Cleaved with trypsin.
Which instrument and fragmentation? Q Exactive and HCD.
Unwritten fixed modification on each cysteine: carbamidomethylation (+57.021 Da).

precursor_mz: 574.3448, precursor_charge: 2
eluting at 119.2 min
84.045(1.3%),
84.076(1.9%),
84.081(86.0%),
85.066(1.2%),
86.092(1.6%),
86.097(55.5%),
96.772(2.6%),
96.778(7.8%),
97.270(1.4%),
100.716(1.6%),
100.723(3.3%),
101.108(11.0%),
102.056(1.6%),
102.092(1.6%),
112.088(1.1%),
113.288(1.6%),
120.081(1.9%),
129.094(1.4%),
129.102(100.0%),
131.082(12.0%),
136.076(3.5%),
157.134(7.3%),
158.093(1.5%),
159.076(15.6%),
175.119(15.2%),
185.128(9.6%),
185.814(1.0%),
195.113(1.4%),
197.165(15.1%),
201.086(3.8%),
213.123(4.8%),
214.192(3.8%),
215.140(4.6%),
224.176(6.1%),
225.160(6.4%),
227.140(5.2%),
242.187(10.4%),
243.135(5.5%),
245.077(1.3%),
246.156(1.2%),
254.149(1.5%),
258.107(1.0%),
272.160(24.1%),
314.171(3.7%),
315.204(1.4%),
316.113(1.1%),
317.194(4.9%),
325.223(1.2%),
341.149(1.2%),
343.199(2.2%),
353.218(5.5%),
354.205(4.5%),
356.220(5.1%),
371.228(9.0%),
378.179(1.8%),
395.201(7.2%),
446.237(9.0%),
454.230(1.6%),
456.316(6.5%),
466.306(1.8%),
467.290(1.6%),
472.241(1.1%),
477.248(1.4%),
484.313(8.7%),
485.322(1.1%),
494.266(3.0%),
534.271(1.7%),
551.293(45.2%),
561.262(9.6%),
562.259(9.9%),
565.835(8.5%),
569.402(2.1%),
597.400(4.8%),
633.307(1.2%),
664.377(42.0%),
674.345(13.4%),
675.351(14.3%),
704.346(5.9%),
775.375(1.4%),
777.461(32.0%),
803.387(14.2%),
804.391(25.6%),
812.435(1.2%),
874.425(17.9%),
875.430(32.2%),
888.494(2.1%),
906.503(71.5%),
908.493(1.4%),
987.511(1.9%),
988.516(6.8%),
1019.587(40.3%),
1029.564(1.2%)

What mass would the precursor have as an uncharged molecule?
The value is 1146.675 Da, the product of (m/z − 1.00728) and 2.

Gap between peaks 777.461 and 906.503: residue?
For a gap of 129.042, the match is glutamate (E), with residue mass 129.043.

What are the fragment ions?
m/z 175.119: y1
m/z 395.201: y3
m/z 494.266: y4
m/z 551.293: y5
m/z 664.377: y6
m/z 777.461: y7
m/z 906.503: y8
m/z 1019.587: y9
m/z 242.187: b2
m/z 371.228: b3
m/z 484.313: b4
m/z 597.400: b5
m/z 158.093: y1-NH3
m/z 378.179: y3-NH3
m/z 477.248: y4-NH3
m/z 534.271: y5-NH3
m/z 888.494: y8-H2O
m/z 224.176: b2-H2O
m/z 225.160: b2-NH3
m/z 353.218: b3-H2O
m/z 354.205: b3-NH3
m/z 466.306: b4-H2O
m/z 467.290: b4-NH3
m/z 101.108: a1
m/z 214.192: a2
m/z 456.316: a4
m/z 569.402: a5
m/z 565.835: parent-NH3^2+
m/z 215.140: int(LE-CO)
m/z 243.135: int(LE)
m/z 356.220: int(LEI)
m/z 84.045: immonium E-H2O
m/z 84.081: immonium K-NH3
m/z 86.097: immonium L/I
m/z 102.056: immonium E
m/z 112.088: immonium R-NH3
m/z 136.076: immonium Y

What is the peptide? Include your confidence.
KLEIIGVGYR - very strong

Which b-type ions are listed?
b2, b3, b4 and b5.

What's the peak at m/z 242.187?
m/z 242.187 is due to b2, that is, the first 2 residues (KL), charge 1+.

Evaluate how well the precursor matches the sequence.
With a calculated m/z of 574.3453, the error comes to -0.9 ppm.

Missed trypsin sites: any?
1 missed: after K1.